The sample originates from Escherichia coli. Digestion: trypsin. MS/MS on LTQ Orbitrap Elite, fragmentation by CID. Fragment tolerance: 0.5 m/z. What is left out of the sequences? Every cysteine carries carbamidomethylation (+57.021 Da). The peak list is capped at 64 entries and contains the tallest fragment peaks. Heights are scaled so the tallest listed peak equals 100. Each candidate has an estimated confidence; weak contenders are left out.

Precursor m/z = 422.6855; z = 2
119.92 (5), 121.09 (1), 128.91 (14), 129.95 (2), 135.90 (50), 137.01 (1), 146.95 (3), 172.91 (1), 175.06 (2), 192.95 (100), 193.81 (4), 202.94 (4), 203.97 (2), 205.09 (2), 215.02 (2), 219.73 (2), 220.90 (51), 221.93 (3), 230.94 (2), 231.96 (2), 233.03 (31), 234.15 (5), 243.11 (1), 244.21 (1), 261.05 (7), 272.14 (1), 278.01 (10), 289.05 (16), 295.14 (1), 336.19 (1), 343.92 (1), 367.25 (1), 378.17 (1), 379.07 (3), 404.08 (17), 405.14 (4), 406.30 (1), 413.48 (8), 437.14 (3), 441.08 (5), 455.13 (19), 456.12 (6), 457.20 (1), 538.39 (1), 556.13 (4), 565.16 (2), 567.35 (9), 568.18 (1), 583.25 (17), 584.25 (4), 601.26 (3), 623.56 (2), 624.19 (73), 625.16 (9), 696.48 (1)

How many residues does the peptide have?
A total of 7 residues.

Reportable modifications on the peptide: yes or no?
The answer is no.

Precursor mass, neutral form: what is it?
843.356 Da. Working: subtract the proton mass 1.00728 from the m/z, then multiply by 2.

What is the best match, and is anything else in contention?
* GYGYDNR (99%)

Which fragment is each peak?
* 289.05 = y2
* 404.08 = y3
* 567.35 = y4
* 624.19 = y5
* 220.90 = b2
* 278.01 = b3
* 441.08 = b4
* 556.13 = b5
* 202.94 = b2-H2O
* 192.95 = a2
* 413.48 = prec-H2O 2+
* 135.90 = imm(Y)
* 405.14 = y3 iso1
* 568.18 = y4 iso1
* 625.16 = y5 iso1

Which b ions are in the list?
b2, b3, b4 and b5.